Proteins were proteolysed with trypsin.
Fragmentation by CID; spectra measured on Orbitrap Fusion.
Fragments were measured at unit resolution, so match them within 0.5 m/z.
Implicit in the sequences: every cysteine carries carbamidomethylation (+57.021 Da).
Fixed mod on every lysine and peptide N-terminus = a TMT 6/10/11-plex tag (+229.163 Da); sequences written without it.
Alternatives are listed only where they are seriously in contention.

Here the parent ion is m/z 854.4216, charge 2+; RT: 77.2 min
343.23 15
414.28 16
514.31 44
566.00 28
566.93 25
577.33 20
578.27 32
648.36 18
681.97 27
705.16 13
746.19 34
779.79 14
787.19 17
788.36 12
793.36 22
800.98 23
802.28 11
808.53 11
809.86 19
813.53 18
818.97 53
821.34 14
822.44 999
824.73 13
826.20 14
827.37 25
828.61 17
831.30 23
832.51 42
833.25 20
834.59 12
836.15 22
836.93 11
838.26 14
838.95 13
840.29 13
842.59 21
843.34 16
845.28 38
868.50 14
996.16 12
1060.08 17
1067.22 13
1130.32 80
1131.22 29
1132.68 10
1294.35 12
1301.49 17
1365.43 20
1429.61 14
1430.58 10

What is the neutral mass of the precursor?
Neutral mass = 2 × (m/z − 1.00728) = 1706.829 Da.

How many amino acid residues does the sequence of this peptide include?
Length: 12 residues.

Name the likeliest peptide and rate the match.
#1 IAYAGYFDQQM[Oxidation]R, probability 0.99

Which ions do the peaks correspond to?
578.27	y4+
577.33	b3+
1130.32	b8+
845.28	parent-H2O++
1131.22	b8+ isotope